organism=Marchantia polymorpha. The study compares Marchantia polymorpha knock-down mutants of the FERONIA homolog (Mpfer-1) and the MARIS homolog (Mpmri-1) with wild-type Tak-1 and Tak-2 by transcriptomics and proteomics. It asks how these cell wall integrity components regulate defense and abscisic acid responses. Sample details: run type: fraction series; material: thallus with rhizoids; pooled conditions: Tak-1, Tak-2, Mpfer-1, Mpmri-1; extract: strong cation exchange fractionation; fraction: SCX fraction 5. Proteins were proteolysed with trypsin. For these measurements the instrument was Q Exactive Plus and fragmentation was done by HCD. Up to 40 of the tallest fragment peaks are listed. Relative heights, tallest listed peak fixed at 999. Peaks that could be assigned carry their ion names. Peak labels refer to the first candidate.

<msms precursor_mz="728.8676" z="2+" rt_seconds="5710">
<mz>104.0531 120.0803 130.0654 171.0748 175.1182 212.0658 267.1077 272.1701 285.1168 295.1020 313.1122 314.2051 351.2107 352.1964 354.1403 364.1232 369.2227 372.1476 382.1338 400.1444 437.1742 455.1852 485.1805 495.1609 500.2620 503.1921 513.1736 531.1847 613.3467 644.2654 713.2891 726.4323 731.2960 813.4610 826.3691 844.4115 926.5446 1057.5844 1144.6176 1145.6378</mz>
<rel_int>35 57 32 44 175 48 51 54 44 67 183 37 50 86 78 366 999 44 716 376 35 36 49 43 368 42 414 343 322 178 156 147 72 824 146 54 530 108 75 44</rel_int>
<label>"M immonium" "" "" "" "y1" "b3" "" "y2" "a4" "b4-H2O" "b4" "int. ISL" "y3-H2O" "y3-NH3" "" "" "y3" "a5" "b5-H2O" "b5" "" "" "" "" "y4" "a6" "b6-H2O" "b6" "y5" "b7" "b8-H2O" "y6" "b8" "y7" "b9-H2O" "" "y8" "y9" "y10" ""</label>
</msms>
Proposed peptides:
1. GN(-nh3)GTSMISLIMPPR | 70%
Measured neutral mass: 1455.721 Da